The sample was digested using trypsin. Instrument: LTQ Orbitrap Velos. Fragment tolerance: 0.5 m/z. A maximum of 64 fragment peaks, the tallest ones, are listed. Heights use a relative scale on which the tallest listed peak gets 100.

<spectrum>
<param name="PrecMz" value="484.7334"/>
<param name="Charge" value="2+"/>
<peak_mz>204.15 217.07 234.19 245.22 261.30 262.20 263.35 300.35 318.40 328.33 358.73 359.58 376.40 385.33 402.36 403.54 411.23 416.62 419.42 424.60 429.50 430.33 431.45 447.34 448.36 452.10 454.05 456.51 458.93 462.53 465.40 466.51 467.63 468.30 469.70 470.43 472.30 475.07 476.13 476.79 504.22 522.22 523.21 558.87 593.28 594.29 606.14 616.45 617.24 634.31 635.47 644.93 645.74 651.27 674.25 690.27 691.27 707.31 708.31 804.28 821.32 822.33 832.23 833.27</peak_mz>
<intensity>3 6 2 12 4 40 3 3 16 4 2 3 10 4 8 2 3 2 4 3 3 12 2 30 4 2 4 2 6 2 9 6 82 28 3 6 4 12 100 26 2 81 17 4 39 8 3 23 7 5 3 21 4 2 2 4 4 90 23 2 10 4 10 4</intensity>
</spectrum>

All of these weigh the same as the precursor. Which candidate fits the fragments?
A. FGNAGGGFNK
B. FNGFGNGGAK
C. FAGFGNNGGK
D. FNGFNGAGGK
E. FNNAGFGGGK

Chosen: E (FNNAGFGGGK). Matching the b and y ions to the spectrum gives 9 for A, 7 for B, 8 for C, 9 for D and 14 for E.

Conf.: confident, 99%
Peak identities: p-H2O^2 at 476.13; y8 at 707.31; y6 at 522.22; b2 at 262.20; y7 at 593.28; b4 at 447.34; y6 isotope at 523.21; y4 at 318.40; b2-NH3 at 245.22; b4-NH3 at 430.33; b3 at 376.40; y9 at 821.32; y5 at 465.40; y7 isotope at 594.29; b6-NH3 at 634.31; y3 at 261.30; b7-NH3 at 691.27; y2 at 204.15; b5 at 504.22; b6 at 651.27; b4-NH3 isotope at 431.45; a2 at 234.19